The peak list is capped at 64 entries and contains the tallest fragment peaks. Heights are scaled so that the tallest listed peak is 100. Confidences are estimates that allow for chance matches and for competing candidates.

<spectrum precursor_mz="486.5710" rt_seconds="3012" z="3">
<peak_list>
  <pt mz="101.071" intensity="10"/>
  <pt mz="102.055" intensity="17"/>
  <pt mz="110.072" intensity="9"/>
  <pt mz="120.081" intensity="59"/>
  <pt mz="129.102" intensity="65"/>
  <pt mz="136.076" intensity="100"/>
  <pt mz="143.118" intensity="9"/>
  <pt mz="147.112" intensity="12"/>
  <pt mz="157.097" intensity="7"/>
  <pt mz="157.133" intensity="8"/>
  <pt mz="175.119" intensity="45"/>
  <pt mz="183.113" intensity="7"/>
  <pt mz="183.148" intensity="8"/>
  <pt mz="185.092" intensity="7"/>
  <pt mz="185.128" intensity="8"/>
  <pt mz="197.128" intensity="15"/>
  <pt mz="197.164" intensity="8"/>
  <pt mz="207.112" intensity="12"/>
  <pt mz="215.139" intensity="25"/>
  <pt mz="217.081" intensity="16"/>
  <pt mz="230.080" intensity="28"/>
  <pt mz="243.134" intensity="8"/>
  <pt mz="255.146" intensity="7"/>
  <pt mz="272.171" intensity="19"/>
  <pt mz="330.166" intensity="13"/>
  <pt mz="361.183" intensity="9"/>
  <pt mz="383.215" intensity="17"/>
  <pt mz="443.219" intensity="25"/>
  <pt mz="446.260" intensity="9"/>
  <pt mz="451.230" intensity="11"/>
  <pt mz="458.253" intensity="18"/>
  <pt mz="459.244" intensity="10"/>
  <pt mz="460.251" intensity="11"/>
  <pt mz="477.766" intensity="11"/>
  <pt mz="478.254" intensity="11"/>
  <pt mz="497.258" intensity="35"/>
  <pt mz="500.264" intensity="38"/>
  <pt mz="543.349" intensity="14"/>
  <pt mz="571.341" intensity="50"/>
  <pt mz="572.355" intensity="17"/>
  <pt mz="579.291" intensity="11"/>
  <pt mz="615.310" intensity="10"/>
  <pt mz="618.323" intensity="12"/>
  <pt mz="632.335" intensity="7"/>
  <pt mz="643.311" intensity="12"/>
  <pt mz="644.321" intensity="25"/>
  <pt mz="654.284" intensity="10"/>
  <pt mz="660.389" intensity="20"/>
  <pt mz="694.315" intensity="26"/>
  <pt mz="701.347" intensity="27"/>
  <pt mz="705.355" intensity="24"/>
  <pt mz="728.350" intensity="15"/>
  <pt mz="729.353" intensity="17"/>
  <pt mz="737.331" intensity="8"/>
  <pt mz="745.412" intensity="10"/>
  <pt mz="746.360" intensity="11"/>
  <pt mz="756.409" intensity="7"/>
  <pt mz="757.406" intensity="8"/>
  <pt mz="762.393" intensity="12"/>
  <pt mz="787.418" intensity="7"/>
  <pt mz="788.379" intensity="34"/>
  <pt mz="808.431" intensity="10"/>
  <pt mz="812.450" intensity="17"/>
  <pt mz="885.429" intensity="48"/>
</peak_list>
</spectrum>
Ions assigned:
175.12: y1+ +R
361.18: y3+ +AD
460.25: y4+ +V
618.32: y6+ +SA
705.36: y7+ +S
654.28: b7+
101.07: a1+
729.35: parent++
102.06: E immonium
ID: QGGNPEAVSSAVADR
Chance of being right: 0.90
Modified residues: none
Chemical formula: C58H96N20O24
Precursor mass error: +0.4 ppm
Intensity explained: 13%
Cleavages seen: 6 of 14
Order taken from the database: Q1-A7, S10-A11, A13-D14

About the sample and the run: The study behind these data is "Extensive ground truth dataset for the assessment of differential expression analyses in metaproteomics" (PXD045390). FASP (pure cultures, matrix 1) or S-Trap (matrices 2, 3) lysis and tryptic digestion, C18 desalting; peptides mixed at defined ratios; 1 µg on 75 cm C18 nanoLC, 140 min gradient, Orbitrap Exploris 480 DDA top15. The digest was prepared with trypsin. The instrument was Orbitrap Exploris 480, and the fragmentation method was HCD.